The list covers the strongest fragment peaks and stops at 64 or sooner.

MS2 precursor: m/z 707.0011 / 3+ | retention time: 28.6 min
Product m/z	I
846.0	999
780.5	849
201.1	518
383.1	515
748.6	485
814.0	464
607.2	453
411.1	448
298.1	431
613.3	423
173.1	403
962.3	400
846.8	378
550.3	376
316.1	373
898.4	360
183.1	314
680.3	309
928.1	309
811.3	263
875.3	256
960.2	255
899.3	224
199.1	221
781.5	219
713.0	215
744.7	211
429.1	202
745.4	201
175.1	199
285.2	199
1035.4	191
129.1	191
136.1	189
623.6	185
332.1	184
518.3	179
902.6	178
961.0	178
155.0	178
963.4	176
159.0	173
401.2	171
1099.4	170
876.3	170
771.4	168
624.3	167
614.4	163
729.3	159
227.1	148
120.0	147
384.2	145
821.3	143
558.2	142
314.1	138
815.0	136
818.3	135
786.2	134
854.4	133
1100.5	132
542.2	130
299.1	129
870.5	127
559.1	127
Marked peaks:
- 175.1: y1
- 818.3: y7
- 875.3: y8
- 962.3: y9
- 1099.4: y10
- 550.3: y10++
- 623.6: y11++
- 680.3: y12++
- 744.7: y13++
- 780.5: y14++
- 846.0: y15++
- 902.6: y16++
- 960.2: y17++
- 201.1: b2
- 316.1: b3
- 429.1: b4
- 183.1: b2-H2O
- 298.1: b3-H2O
- 411.1: b4-H2O
- 542.2: b5-H2O
- 613.3: b6-H2O
- 173.1: a2
- 120.0: Imm-F
- 614.4: b6-H2O isotope
- 876.3: y8 isotope
- 963.4: y9 isotope
- 1100.5: y10 isotope
Potential peptides:
#1 EADIMAEIFHSGPVQATM(ox)R | confident, 99%
Mods: oxidation on M18; Chemical formula: C90H143N25O30S2; Theoretical neutral mass: 2117.9874 Da; Taxon: Drosophila melanogaster; Residues the ladder does not order: E1-A2, P13-M18

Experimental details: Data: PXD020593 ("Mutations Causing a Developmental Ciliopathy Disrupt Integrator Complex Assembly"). Species listed for the study: Drosophila melanogaster and Homo sapiens. Digestion of the proteins employed trypsin. MS/MS acquired on Orbitrap Fusion. Fragments were measured at unit resolution, so match them within 0.5 m/z.